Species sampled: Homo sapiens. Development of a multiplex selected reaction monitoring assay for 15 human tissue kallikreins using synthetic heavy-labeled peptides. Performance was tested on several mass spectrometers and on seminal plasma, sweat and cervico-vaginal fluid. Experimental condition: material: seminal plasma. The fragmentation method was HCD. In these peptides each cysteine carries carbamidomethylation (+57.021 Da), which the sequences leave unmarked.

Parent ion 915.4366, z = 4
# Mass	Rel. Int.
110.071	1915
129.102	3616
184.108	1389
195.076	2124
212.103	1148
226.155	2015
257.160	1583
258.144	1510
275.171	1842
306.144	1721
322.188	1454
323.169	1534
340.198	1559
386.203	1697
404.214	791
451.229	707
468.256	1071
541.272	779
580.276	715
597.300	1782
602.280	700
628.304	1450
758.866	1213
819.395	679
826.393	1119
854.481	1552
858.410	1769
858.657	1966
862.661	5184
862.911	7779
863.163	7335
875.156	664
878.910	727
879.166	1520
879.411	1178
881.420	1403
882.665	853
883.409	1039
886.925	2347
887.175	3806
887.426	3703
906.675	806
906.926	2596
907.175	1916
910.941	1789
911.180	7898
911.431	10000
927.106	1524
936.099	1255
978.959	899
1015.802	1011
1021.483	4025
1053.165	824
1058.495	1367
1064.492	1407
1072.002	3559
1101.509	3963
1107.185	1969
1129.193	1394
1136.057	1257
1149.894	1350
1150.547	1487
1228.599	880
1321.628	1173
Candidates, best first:
1. NPKQEPWHGENAKGESGQSTNREQDLLSHEQK (strong)
PTMs: none
Molecular formula: C152H236N50O56
Calculated mass: 3657.7156 Da
Error: +0.5 ppm
Share of listed intensity explained: 79%
Organism: Homo sapiens
Precursor neutral mass: 3657.717 Da
Order taken from the database: P6-W7, G9-E10, N11-A12, G14-D25, Q31-K32
Marked peaks: 110.071 immonium H; 129.102 y1-H2O; 184.108 a2; 195.076 b2-NH3; 212.103 b2; 226.155 internal PK; 257.160 y2-H2O; 258.144 y2-NH3; 275.171 y2; 306.144 y5-NH3(2+); 322.188 b3-H2O; 323.169 b3-NH3; 340.198 b3; 386.203 y3-H2O; 404.214 y3; 451.229 b4-NH3; 468.256 b4; 541.272 y4; 580.276 b5-NH3; 597.300 b5; 602.280 b10(2+); 628.304 y5; 758.866 b13(2+); 819.395 y22(3+); 854.481 y7; 862.661 y30(4+); 862.911 y30(4+)+i; 863.163 y30(4+)+2i; 881.420 y24(3+); 886.925 y31(4+); 887.175 y31(4+)+i; 887.426 y31(4+)+2i; 910.941 p-H2O(4+); 911.180 p-NH3(4+); 911.431 p-NH3(4+)+i; 927.106 y25(3+); 1021.483 y27(3+); 1064.492 y28(3+); 1072.002 y19(2+); 1107.185 y29(3+); 1136.057 y20(2+); 1149.894 y30(3+); 1228.599 y22(2+); 1321.628 y24(2+)